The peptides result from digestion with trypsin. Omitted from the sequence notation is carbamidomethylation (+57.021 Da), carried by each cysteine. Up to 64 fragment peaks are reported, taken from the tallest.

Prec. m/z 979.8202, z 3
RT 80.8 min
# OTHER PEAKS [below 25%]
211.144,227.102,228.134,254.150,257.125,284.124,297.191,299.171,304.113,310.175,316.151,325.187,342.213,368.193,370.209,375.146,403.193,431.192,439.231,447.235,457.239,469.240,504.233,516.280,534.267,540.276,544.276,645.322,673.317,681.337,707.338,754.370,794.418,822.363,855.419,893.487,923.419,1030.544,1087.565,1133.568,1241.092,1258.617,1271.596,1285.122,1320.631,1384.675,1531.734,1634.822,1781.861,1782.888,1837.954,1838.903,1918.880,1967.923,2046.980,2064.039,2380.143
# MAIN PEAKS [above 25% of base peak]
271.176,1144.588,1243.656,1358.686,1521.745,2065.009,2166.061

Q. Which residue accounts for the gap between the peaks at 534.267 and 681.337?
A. The match is phenylalanine (F): gap 147.070, residue mass 147.068.

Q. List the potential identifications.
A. AGGLASTDVTPEGFLYDVGGHVIFSHYK
Confidence: 99%
Also possible: -

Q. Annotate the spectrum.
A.
mz,ion
310.175,y2
447.235,y3
534.267,y4
681.337,y5
794.418,y6
893.487,y7
1030.544,y8
1087.565,y9
1144.588,y10
1243.656,y11
1358.686,y12
1521.745,y13
1634.822,y14
1838.903,y16
2065.009,y18
2166.061,y19
2380.143,y21
1241.092,y22²⁺
299.171,b4
370.209,b5
457.239,b6
673.317,b8
439.231,b6-H2O
540.276,b7-H2O
754.370,b9-H2O
855.419,b10-H2O
271.176,a4
342.213,a5
645.322,a8
227.102,int PE
228.134,int GGL
284.124,int PEG
304.113,int STD
316.151,int TDV
431.192,int PEGF
544.276,int PEGFL
707.338,int PEGFLY